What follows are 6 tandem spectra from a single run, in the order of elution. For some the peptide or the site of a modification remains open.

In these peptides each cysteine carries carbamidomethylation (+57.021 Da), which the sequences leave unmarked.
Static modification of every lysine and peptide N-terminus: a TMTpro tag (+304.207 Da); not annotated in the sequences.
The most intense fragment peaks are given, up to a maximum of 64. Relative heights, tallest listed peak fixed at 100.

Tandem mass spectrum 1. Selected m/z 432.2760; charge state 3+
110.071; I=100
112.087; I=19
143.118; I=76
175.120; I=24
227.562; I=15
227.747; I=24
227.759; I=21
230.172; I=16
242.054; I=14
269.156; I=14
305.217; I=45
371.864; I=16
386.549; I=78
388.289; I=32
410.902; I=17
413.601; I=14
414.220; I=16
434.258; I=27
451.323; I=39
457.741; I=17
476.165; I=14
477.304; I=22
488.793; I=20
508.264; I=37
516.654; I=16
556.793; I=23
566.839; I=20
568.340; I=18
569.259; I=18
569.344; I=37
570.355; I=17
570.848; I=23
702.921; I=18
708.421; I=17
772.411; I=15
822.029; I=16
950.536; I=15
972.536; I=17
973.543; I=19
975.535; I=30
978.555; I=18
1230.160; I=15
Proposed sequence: not identified

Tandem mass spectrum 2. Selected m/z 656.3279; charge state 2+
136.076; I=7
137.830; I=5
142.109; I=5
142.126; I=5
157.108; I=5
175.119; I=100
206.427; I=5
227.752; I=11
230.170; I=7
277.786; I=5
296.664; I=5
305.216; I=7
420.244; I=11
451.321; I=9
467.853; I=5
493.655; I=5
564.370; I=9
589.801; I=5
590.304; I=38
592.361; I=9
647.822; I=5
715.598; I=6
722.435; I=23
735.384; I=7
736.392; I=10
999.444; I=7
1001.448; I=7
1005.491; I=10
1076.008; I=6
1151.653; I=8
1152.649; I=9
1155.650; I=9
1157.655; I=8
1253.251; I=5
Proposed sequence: not identified

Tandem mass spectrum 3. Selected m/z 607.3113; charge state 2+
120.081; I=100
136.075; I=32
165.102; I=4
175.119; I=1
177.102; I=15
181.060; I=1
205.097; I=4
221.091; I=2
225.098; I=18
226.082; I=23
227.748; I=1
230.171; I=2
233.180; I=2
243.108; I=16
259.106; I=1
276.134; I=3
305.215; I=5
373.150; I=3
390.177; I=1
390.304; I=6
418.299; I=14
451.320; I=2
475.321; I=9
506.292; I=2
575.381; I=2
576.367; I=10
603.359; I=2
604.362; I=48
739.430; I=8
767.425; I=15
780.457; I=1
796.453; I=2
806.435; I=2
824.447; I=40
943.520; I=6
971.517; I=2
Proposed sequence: none found

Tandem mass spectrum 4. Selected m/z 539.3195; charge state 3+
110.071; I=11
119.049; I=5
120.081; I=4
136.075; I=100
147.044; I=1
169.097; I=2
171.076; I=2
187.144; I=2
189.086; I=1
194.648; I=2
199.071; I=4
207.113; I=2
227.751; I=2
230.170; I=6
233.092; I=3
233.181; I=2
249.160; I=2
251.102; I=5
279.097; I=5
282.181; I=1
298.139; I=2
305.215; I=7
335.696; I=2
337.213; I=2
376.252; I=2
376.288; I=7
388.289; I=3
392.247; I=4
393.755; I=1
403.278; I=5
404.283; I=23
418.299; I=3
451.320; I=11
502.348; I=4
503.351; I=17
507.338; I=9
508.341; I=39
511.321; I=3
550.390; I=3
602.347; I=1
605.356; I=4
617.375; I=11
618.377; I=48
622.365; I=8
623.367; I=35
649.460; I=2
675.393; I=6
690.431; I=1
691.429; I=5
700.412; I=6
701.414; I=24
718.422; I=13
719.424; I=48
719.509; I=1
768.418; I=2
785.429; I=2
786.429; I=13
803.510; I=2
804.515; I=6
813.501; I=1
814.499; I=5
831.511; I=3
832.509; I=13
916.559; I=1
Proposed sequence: no peptide assigned

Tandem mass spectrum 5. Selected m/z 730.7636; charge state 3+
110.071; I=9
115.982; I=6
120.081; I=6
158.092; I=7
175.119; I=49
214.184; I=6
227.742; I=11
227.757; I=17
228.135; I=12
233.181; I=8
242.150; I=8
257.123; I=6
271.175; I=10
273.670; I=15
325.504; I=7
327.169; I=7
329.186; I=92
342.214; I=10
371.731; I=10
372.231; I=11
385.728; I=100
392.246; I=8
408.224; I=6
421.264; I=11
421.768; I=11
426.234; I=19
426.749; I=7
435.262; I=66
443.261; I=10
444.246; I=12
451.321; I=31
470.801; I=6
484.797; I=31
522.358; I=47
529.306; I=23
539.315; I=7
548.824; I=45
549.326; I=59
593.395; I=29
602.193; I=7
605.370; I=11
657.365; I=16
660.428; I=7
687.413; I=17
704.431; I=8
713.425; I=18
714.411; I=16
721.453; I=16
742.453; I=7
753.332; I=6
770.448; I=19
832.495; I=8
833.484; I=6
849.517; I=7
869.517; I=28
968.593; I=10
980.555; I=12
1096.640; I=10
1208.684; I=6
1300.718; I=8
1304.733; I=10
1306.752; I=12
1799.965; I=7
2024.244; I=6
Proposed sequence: no peptide assigned

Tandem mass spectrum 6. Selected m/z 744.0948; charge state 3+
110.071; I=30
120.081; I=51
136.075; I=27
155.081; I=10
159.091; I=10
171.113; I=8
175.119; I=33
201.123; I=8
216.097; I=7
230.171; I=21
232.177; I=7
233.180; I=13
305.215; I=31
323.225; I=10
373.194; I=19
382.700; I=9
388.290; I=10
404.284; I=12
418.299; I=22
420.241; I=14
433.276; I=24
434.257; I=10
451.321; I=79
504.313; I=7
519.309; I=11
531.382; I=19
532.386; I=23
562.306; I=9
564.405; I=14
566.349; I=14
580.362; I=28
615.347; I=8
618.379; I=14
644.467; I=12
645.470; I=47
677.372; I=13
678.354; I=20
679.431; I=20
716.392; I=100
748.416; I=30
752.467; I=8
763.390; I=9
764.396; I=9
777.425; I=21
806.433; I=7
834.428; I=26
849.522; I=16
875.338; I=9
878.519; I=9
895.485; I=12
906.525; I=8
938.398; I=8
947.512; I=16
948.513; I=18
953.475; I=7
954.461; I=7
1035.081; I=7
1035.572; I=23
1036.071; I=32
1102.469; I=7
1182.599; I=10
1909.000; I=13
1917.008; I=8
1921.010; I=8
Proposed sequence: DVVVQKQMAFMLGR, 55% or something unlisted, 45%
Peak identities:
120.08	imm(F)
175.12	y1
305.22	cleaved tag
420.24	b1
519.31	b2
618.38	b3
953.48	y8

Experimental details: The sample comes from Homo sapiens. Conditions of this sample: material: cells. Proteins were subjected to digestion with trypsin. Acquired with HCD fragmentation.